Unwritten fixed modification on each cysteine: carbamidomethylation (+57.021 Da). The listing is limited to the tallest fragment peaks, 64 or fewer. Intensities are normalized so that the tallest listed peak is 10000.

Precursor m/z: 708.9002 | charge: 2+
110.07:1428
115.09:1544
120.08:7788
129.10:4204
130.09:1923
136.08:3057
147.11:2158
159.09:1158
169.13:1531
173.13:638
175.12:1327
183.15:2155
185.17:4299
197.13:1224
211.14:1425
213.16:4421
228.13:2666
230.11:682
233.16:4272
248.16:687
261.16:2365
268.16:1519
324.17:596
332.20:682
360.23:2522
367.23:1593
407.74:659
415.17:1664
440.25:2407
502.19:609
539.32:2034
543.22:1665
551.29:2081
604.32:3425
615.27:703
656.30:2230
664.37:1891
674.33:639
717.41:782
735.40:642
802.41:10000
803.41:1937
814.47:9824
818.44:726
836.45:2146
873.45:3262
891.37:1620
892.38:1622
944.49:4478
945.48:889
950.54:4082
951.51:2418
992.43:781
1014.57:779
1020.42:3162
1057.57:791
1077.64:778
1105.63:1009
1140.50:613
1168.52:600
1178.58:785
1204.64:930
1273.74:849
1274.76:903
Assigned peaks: 147.11 (y1) | 802.41 (y7) | 873.45 (y8) | 944.49 (y9) | 1057.57 (y10) | 1204.64 (y11) | 213.16 (b2) | 360.23 (b3) | 129.10 (y1-H2O) | 130.09 (y1-NH3) | 185.17 (a2) | 332.20 (internal FIA) | 415.17 (internal PGME) | 543.22 (internal PGMEQ) | 120.08 (immonium F)
Possible peptides:
1. VIFIAAPGMEQLK | very strong, 99%
PTMs: none
Elemental formula: C66H109N15O17S
Theoretical neutral mass: 1415.7847 Da
Explained intensity: 38%
Taxon: Apis mellifera

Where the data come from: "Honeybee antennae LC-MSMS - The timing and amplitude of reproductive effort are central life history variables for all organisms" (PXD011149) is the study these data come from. The biological source of the sample is Apis mellifera. Proteins were proteolysed with trypsin. Acquisition was done on Q Exactive.